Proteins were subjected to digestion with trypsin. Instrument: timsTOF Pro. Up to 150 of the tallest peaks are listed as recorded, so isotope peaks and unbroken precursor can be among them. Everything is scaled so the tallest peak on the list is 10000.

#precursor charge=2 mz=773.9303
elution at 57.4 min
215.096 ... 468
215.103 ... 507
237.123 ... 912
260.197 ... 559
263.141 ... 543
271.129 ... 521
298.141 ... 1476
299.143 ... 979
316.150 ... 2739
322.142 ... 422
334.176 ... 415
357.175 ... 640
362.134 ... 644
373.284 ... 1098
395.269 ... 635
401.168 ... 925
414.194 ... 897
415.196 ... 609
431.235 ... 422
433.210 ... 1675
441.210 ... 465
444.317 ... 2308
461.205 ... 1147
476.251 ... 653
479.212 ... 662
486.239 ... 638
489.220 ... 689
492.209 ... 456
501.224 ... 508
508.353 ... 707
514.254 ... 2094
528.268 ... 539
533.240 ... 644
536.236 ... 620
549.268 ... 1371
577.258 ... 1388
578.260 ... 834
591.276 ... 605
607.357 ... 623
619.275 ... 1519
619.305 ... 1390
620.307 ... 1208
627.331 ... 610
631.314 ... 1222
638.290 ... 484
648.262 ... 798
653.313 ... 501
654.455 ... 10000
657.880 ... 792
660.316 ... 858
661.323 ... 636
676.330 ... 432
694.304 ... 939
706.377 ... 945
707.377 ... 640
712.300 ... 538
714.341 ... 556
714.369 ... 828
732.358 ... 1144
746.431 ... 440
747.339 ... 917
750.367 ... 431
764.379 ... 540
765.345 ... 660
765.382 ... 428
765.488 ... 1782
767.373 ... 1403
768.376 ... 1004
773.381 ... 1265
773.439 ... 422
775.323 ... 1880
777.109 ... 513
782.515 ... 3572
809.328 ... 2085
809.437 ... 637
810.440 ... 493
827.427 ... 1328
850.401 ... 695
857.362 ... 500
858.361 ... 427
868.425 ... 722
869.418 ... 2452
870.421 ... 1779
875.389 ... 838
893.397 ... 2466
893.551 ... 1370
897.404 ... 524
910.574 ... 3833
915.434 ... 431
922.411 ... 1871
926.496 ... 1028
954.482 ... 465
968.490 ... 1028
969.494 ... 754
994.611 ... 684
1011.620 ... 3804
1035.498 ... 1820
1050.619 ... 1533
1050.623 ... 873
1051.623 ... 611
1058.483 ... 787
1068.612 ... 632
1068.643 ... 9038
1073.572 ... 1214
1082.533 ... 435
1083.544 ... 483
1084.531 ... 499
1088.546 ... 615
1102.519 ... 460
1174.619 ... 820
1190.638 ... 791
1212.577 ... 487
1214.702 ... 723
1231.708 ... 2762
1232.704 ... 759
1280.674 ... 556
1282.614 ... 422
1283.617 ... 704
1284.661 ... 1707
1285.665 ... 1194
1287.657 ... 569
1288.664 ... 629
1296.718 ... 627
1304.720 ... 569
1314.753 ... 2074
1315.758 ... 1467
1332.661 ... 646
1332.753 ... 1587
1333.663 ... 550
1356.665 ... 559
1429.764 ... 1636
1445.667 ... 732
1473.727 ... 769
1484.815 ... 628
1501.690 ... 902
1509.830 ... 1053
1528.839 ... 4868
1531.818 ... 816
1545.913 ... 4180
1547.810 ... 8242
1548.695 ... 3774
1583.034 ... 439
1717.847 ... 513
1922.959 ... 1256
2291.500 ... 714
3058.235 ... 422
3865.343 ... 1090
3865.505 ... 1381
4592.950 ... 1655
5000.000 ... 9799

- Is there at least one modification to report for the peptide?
  Modifications to report: none.

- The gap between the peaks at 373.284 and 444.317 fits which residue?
  A residue mass of 71.037, that of alanine (A), matches the observed gap of 71.033.

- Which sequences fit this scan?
  1. VDTYGTQQPIALLK: confident, 99%

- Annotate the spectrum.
  215.103: b2, 260.197: y2, 298.141: b3-H2O, 316.150: b3, 322.142: int(TYG), 373.284: y3, 395.269: int(PIAL), 415.196: int(GTQQ), 444.317: y4, 461.205: b4-H2O, 479.212: b4, 508.353: int(PIALL), 536.236: b5, 607.357: y11-H2O++, 619.275: b6-H2O, 654.455: y6, 657.880: y12-H2O++, 747.339: b7-H2O, 765.345: b7, 765.488: y7-NH3, 782.515: y7, 875.389: b8-H2O, 893.397: b8, 893.551: y8-NH3, 910.574: y8, 1011.620: y9, 1050.623: y10-H2O, 1051.623: y10-H2O M+1, 1068.643: y10, 1231.708: y11, 1232.704: y11 M+1, 1287.657: b12, 1288.664: b12 M+1, 1314.753: y12-H2O, 1315.758: y12-H2O M+1, 1332.753: y12, 1429.764: y13-H2O

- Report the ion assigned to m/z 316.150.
  You are looking at b3 at m/z 316.150, which corresponds to the first 3 residues (VDT), charge 1+.